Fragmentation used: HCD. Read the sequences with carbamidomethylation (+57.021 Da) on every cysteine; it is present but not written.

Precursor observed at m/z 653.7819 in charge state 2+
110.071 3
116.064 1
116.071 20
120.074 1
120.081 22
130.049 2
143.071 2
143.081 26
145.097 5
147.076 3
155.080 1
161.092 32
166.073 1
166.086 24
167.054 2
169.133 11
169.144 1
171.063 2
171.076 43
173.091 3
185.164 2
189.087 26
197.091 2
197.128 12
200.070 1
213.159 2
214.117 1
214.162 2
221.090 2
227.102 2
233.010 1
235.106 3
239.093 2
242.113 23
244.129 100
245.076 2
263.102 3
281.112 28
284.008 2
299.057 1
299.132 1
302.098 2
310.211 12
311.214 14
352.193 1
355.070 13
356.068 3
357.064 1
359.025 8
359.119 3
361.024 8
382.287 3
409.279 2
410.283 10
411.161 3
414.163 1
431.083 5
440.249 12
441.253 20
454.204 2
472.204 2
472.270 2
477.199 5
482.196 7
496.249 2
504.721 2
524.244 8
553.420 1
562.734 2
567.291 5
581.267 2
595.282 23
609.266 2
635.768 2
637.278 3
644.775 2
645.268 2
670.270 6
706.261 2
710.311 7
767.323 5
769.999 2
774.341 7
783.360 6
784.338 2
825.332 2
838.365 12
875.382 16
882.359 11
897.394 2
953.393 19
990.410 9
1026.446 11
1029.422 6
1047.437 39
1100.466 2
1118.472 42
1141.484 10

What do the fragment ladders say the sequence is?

The uncharged mass of the precursor at m/z 653.7819 (2+) is 1305.549 Da.

With water plus a proton (19.018) as the starting point, the y ladder from the C-terminus reads:
y1 166.086: +147.068 = F
y2 281.112: +115.026 = D
y? 637.278: +356.166 = an unread stretch
y? 774.341: +137.063 = H
y? 875.382: +101.041 = T
y? 990.410: +115.028 = D
y? 1047.437: +57.027 = G
y? 1118.472: +71.035 = A
MH+ - last y ion: 188.08 = possibly S + T

The b ladder begins at 1.007 (a proton) and is read from the N-terminus:
b2 189.087: +188.080 = possibly G + M, or S + T
b? 670.270: +481.183 = an unread stretch
b? 783.360: +113.090 = L/I
b? 897.394: +114.034 = maybe N, or G + G
b? 1026.446: +129.052 = E
b? 1141.484: +115.038 = D
Last b ion to MH+ minus water: 147.06 = F

These steps get as far as [188.080]AGDTHL[114.034]EDF, leaving the gaps open. L stands for leucine or isoleucine, which have the same mass.

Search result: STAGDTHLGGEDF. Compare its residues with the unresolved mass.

- ST: calculated 188.080, observed 188.080
- GG: calculated 114.043, observed 114.034
Peptide mass: 1305.547 Da (calculated).

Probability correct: 0.99
Fragment matches: [(110.071, "immonium H"), (120.081, "immonium F"), (145.097, "internal TA-CO"), (155.080, "internal TA-H2O"), (161.092, "a2"), (166.086, "y1"), (171.076, "b2-H2O"), (173.091, "internal TA"), (189.087, "b2"), (242.113, "b3-H2O"), (245.076, "internal ED"), (263.102, "y2-H2O"), (281.112, "y2"), (299.132, "b4-H2O"), (302.098, "internal GED"), (359.119, "internal GGED"), (411.161, "internal GDTH"), (414.163, "b5-H2O"), (504.721, "b11-H2O++"), (637.278, "y6"), (644.775, "p-H2O++"), (645.268, "p-NH3++"), (670.270, "b7"), (774.341, "y7"), (783.360, "b8"), (875.382, "y8"), (897.394, "b10"), (990.410, "y9"), (1026.446, "b11"), (1029.422, "y10-H2O"), (1047.437, "y10"), (1100.466, "y11-H2O"), (1118.472, "y11"), (1141.484, "b12")]